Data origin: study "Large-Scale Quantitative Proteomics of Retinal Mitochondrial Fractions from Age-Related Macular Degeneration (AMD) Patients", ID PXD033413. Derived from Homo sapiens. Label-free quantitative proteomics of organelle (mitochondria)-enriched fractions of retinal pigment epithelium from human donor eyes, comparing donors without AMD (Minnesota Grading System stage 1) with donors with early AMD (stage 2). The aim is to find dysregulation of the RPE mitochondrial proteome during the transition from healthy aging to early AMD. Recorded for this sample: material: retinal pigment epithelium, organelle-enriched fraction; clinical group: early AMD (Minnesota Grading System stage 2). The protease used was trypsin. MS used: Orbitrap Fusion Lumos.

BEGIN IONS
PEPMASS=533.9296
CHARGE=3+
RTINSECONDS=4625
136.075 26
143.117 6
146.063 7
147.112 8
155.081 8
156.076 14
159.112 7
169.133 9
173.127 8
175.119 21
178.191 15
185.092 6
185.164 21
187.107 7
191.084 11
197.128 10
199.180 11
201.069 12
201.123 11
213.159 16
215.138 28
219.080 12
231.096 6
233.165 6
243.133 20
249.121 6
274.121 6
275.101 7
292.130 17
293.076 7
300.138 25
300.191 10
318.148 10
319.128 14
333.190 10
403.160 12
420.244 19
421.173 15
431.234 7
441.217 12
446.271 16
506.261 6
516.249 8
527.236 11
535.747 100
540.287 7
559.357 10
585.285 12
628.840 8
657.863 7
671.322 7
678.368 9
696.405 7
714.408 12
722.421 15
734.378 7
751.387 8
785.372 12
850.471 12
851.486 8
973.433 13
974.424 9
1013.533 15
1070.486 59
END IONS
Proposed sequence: MSVIVPGMNMVHER, 99%
Theoretical neutral mass: 1598.7731 Da | Share of listed intensity explained: 39% | Bonds covered: 9 of 13 | Order not shown by the fragments: M1-S2, G7-M8, N9-M10, H12-E13
Labelled peaks: y1 (175.119) | a2 (191.084) | b2-18 (201.069) | b2 (219.080) | b3-18 (300.138) | int. SVI (300.191) | b3 (318.148) | b4 (431.234) | y3 (441.217) | y9-17^2+ (527.236) | y9^2+ (535.747) | y4 (540.287) | y10^2+ (585.285) | y6 (785.372) | y8 (973.433) | y9 (1070.486)